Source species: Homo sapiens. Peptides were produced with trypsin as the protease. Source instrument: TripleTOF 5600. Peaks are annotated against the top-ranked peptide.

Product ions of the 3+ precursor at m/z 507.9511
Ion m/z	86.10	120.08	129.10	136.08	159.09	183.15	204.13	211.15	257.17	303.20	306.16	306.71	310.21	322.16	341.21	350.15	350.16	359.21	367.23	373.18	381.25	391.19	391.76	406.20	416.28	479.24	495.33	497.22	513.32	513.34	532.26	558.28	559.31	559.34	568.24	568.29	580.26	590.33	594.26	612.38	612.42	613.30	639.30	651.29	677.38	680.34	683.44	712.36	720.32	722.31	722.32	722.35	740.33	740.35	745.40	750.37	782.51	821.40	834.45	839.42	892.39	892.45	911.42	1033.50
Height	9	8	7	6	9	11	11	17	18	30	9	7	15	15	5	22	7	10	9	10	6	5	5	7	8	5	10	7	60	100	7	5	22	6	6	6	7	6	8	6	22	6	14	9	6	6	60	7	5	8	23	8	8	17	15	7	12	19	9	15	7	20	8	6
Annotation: 204.13 (y2), 303.20 (y3), 416.28 (y4), 513.34 (y5), 257.17 (y5^2), 612.42 (y6), 306.71 (y6^2), 683.44 (y7), 782.51 (y8), 391.76 (y8^2), 513.32 (y11^2), 350.15 (b2), 497.22 (b3), 639.30 (b5), 740.35 (b6), 839.42 (b7), 129.10 (y1-H2O), 722.32 (b6-H2O), 821.40 (b7-H2O), 892.45 (b8-H2O), 322.16 (a2), 183.15 (int(PL-CO)), 211.15 (int(PL)), 310.21 (int(VPL)), 367.23 (int(VAVP)), 381.25 (int(AVPL)), 120.08 (imm(F)), 136.08 (imm(Y)), 159.09 (imm(W))
Best candidate: YWFAATVAVPLVGK (confidence 0.99)
Mods: none | Molecular formula: C76H112N16O17 | Monoisotopic mass: 1520.8391 Da | Share of listed intensity explained: 68% | Stretches of unproven order: Y1-W2, G13-K14